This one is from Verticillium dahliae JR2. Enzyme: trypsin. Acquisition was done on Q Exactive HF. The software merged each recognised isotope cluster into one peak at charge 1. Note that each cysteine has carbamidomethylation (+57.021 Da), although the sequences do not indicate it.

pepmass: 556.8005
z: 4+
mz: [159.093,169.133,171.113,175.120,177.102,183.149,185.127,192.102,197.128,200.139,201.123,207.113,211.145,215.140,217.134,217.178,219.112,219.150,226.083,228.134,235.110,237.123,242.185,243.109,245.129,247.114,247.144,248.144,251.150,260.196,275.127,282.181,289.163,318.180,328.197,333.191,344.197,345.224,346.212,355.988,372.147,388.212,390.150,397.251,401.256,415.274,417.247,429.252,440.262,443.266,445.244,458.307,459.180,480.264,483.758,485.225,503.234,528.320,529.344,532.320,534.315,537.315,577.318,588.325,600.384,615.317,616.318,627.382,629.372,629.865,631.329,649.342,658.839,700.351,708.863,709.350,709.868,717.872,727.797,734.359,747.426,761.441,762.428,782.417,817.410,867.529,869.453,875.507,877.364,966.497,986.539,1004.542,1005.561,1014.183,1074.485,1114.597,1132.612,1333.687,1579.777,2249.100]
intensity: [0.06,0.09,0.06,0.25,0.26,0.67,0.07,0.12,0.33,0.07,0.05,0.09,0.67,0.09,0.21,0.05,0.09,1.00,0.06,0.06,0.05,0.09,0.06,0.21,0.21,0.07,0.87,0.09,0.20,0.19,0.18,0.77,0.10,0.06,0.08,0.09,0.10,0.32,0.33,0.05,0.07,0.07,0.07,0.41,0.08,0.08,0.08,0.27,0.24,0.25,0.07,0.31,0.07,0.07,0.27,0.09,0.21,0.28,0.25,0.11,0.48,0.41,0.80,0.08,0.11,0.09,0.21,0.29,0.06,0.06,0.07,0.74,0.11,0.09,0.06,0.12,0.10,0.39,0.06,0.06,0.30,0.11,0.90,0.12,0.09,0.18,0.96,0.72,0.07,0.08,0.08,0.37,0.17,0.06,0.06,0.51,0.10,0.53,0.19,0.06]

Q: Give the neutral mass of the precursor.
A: Evaluating 4 × (m/z − 1.00728) gives 2223.173 Da.

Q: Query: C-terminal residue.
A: Lysine (K).

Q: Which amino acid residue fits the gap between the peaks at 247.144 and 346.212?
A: The residue matching the gap of 99.068 is valine (V), residue mass 99.068.

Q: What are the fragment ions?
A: [(169.133, "internal-VP-CO"), (183.149, "internal-PL-CO"), (185.127, "internal-LA"), (197.128, "internal-VP"), (207.113, "internal-AY-CO"), (211.145, "internal-PL"), (219.150, "a2+"), (235.110, "internal-AY"), (242.185, "y2-H2O+"), (243.109, "internal-NQ"), (247.144, "b2+"), (251.150, "internal-HL"), (260.196, "y2+"), (275.127, "internal-HH"), (282.181, "internal-PLA"), (346.212, "b3+"), (388.212, "internal-HHL"), (390.150, "internal-DHH"), (397.251, "y3+"), (429.252, "y7-H2O++"), (443.266, "b4+"), (445.244, "internal-PLAY"), (459.180, "internal-SNQE"), (503.234, "internal-IDHH"), (534.315, "y4+"), (615.317, "y10-NH3++"), (627.382, "b6+"), (631.329, "y5-H2O+"), (649.342, "y5+"), (658.839, "y11-NH3++"), (708.863, "y12-H2O++"), (709.350, "y12-NH3++"), (717.872, "y12++"), (762.428, "y6+"), (875.507, "y7+"), (986.539, "y8-H2O+"), (1004.542, "y8+"), (1114.597, "y9-H2O+"), (1132.612, "y9+"), (1333.687, "y11+"), (1579.777, "y13-H2O+")]

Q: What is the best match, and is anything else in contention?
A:
  FVVPLAYTSNQELIDHHLK, 0.99

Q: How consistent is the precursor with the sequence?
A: Referenced to the computed m/z of 556.7995, the error is +1.8 ppm.

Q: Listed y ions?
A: y2, y3, y4, y5, y6, y7, y8, y9, y11 and y12.

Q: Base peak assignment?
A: Ion a2+ is the peak at m/z 219.150: the first 2 residues (FV), charge 1+, minus CO.